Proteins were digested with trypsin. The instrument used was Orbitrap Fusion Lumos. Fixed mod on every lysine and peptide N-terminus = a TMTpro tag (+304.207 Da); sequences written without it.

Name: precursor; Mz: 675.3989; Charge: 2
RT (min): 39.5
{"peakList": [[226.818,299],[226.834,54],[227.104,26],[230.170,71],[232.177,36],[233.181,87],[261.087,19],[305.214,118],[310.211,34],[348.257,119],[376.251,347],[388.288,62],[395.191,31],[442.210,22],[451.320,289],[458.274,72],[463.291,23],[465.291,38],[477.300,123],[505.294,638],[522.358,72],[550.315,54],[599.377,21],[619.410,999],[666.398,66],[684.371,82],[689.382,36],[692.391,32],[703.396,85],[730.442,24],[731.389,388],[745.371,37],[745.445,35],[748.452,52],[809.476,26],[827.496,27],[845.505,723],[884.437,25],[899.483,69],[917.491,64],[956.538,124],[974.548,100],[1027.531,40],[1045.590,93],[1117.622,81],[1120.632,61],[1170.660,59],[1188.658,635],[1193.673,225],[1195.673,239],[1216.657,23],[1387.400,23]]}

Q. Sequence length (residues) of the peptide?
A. The peptide is 7 residues long.

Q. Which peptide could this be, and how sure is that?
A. AEPQ[+0.9840]PAK
Match probability: 99%

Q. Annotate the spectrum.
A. 227.104 (internal EP), 305.214 (tag ion), 348.257 (a1), 376.251 (b1), 395.191 (internal PQ[+0.9840]PA), 451.320 (y1), 477.300 (a2), 505.294 (b2), 522.358 (y2), 619.410 (y3), 666.398 (precursor-H2O++), 703.396 (a4), 730.442 (y4-H2O), 731.389 (b4), 748.452 (y4), 845.505 (y5), 899.483 (b6), 956.538 (y6-H2O), 974.548 (y6)

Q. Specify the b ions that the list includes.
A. b1, b2, b4 and b6.

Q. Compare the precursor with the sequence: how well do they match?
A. Calculation gives m/z 675.3997, hence an error of -1.1 ppm.

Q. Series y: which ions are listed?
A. y1, y2, y3, y4, y5 and y6.